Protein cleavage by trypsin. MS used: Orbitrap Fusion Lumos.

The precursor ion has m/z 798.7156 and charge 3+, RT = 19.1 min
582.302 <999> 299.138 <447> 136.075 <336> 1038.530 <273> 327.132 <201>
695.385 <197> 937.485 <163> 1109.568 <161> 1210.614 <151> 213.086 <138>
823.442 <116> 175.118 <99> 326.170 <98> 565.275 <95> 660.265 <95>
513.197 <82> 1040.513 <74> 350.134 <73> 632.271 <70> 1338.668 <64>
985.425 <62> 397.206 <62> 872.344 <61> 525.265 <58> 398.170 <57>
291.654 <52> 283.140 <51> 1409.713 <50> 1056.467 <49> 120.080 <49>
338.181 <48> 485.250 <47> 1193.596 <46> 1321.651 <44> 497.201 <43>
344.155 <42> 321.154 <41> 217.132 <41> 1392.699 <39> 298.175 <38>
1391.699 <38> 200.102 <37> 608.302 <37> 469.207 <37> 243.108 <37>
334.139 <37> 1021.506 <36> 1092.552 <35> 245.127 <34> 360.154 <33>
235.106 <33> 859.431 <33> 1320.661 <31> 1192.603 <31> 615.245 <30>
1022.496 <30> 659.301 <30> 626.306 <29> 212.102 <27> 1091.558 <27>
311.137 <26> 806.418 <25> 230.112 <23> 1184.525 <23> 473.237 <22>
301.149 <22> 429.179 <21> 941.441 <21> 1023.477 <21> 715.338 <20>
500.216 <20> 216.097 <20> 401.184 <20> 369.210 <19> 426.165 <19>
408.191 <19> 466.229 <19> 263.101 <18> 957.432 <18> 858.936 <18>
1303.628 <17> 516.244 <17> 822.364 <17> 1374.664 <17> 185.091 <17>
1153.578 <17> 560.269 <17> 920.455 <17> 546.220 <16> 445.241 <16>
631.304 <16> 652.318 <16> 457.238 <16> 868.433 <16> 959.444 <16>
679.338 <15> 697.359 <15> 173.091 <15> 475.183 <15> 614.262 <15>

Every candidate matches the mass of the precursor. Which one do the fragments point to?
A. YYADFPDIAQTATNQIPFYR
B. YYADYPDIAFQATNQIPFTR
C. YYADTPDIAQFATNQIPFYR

Select A (YYADFPDIAQTATNQIPFYR). Number of matched b and y ions: 21 for A, 5 for B and 13 for C.

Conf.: 99%
Peak labels: 582.30 y4 | 299.14 a2 | 136.08 imm(Y) | 1038.53 y8 | 327.13 b2 | 695.39 y5 | 937.49 y7 | 1109.57 y9 | 1210.61 y10 | 213.09 internal PD | 823.44 y6 | 175.12 y1 | 326.17 internal PDI | 565.28 y4-NH3 | 660.27 b5 | 513.20 b4 | 350.13 internal YAD | 632.27 a5 | 1338.67 y11 | 985.43 b8 | 397.21 internal PDIA | 872.34 b7 | 525.27 internal PDIAQ | 398.17 b3 | 291.65 y4 2+ | 283.14 y4-NH3 2+ | 1409.71 y12 | 1056.47 b9 | 120.08 imm(F) | 338.18 y2 | 485.25 y3 | 1193.60 y10-NH3 | 1321.65 y11-NH3 | 497.20 internal YADF | 344.16 internal TNQ | 321.15 y2-NH3 | 217.13 internal FP-CO | 1392.70 y12-H2O 13C | 1391.70 y12-H2O | 200.10 internal AQ | 243.11 internal NQ | 334.14 internal ADF | 1021.51 y8-NH3 | 1092.55 y9-NH3 | 245.13 internal FP | 360.15 internal DFP | 235.11 internal YA | 859.43 y15-NH3 2+ | 1320.66 y11-H2O | 1192.60 y10-H2O | 212.10 internal QT-H2O | 1091.56 y9-H2O | 311.14 internal FY | 806.42 y6-NH3 | 230.11 internal QT | 1184.53 b10 | 473.24 internal FPDI | 301.15 internal AQT | 216.10 internal TN | 408.19 internal PFY | 263.10 internal DF | 957.43 a8 | 858.94 y15-H2O 2+ | 185.09 internal PD-CO | 920.46 y7-NH3 | 457.24 internal TNQI | 173.09 internal TA | 475.18 internal DFPD